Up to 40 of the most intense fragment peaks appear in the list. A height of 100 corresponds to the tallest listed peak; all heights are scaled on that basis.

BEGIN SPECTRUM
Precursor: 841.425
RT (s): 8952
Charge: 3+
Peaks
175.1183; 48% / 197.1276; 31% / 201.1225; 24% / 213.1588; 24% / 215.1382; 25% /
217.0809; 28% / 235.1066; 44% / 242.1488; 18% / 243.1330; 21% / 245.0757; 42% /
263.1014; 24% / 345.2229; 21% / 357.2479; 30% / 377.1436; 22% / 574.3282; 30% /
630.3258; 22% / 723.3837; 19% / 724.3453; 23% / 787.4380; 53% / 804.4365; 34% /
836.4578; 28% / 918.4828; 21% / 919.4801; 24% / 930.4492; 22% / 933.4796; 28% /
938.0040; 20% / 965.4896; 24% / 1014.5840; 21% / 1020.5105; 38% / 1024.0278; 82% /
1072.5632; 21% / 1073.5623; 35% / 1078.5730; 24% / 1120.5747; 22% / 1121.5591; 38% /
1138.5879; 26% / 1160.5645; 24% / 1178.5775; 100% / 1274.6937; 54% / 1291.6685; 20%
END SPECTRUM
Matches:
1) IC(cam)NNMLLAIGMIGTSETMNLGIR (prob. 90%)
Modifications: carbamidomethylation on C2; Calculated mass: 2521.2525 Da; Intensity explained: 31%; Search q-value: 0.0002; Measured neutral mass: 2521.253 Da
Identified fragments:
| m/z | ion |
|---|---|
| 1178.5775 | y11 |
| 175.1183 | y1 |
| 1121.5591 | y10 |
| 1020.5105 | y9 |
| 804.4365 | y7 |
| 933.4796 | y8 |
| 1160.5645 | y11-H2O |
| 930.4492 | b8 |
| 345.2229 | y3 |
| 1291.6685 | y12 |
| 242.1488 | internal AIG |

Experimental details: organism=Sparus aurata. Conditions of this sample: material: skin mucus; treatment: hypoxia. Peptides were produced with trypsin as the protease. Instrument for these spectra: Q Exactive.